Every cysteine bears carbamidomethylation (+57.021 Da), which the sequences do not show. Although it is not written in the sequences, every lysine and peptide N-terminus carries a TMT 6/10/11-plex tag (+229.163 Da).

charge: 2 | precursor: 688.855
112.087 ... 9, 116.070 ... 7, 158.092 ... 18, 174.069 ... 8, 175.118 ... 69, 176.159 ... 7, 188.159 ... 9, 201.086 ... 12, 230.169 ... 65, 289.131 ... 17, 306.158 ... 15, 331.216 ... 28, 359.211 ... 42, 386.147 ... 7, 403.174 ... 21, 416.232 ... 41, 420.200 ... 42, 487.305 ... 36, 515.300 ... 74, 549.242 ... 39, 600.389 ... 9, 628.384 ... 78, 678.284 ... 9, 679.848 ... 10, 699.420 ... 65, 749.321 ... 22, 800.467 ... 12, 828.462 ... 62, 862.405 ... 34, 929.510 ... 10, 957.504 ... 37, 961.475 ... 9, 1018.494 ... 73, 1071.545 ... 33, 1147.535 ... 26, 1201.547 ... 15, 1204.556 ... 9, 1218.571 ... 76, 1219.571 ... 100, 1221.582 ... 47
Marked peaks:
  175.118 y1 +R
  306.158 y2 +M
  420.200 y3 +N
  549.242 y4 +E
  678.284 y5 +E
  749.321 y6 +A
  862.405 y7 +L
  961.475 y8 +V
  1018.494 y9 +G
  359.211 b1 +E
  416.232 b2 +G
  515.300 b3 +V
  628.384 b4 +L
  699.420 b5 +A
  828.462 b6 +E
  957.504 b7 +E
  1071.545 b8 +N
  158.092 y1-NH3
  289.131 y2-NH3
  403.174 y3-NH3
  331.216 a1
  487.305 a3
  600.389 a4
  800.467 a6
  929.510 a7
  679.848 precursor-H2O^2
  201.086 AE internal
  112.087 R-NH3 immonium
  230.169 intact tag
Assignment: EGVLAEENMR
ID confidence: 99%
PTMs: only the fixed ones | Formula: C54[13C]4H98N15[15N]O20S | Explained intensity: 76% | Cleavages seen: 9 of 9 | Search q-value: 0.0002 | Protein match: Elongation factor Tu, chloroplastic (CHLRE_12g516200v5, A8JHX9) | Residues: 676-685 | Stretches of unproven order: none

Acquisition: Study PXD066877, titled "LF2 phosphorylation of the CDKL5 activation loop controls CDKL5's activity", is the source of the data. The sample was prepared from Chlamydomonas reinhardtii. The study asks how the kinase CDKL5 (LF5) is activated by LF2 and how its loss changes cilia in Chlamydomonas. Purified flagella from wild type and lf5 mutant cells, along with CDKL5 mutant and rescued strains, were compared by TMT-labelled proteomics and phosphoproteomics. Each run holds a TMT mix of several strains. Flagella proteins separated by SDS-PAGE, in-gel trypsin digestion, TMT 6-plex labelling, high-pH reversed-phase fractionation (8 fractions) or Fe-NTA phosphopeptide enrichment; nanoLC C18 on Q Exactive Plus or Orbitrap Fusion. The sample: method: TMT 6-plex, Q Exactive Plus. Proteolysis was carried out with trypsin. The data were collected using HCD fragmentation.